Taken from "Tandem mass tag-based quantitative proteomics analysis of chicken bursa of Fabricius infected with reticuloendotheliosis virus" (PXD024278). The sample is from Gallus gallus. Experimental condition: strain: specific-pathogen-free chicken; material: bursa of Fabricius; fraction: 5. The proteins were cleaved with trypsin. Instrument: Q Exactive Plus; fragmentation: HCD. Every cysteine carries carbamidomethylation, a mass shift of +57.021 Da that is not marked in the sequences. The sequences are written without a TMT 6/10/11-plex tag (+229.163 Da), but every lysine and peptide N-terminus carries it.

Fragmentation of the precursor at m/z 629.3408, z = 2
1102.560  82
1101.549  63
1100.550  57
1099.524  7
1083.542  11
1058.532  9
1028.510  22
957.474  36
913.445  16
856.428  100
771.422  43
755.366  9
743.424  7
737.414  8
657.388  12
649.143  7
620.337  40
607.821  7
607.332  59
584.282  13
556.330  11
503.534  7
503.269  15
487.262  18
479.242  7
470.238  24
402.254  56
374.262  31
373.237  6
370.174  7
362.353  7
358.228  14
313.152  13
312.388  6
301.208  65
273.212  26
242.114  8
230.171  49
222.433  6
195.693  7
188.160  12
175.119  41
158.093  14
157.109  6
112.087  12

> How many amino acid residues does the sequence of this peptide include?
11 residues long.

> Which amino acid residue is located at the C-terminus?
The residue is arginine (R).

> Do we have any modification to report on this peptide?
Nope.

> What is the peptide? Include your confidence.
ATPGTNPSGAR (0.99)

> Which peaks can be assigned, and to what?
immonium R-NH3 = 112.087, y1-H2O = 157.109, y1-NH3 = 158.093, y1 = 175.119, whole tag = 230.171, int PSG = 242.114, a1 = 273.212, b1 = 301.208, int TNP = 313.152, int PGTN = 370.174, a2 = 374.262, b2 = 402.254, y5-NH3 = 470.238, y10 2+ = 479.242, y5 = 487.262, b4 = 556.330, y6-NH3 = 584.282, precursor-H2O 2+ = 620.337, a6 = 743.424, b6 = 771.422, y9 = 856.428, y10 = 957.474

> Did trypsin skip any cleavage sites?
None present.

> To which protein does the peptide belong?
Tight junction protein 3 (TJP3, A0A8V1AC95), residues 742 to 752.